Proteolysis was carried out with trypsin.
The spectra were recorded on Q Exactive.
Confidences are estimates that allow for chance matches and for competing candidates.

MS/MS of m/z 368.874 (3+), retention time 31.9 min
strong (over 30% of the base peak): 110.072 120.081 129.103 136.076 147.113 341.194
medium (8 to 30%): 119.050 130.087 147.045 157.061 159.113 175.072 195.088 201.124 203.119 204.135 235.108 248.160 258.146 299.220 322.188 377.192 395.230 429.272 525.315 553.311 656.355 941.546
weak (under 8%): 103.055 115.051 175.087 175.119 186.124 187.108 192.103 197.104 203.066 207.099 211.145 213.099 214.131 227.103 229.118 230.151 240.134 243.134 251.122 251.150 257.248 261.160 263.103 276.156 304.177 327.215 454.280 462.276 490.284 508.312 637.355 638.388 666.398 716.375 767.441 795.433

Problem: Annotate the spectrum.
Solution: 129.103 y(1)-H2O, 130.087 y(1)-NH3, 136.076 imm. Y, 147.113 y(1), 258.146 y(2)-H2O, 276.156 y(2), 327.215 internal GRI, 377.192 b(3), 462.276 y(8)-H2O 2+, 490.284 b(4), 716.375 b(6), 941.546 y(8)

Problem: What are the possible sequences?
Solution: YGRIPELEK [0.99]
Probable co-eluting peptide: VSDFMAIHGK [z=3] - 187.108 b(2), 204.135 y(2), 341.194 y(3), 454.280 y(4), 525.315 y(5), 656.355 y(6)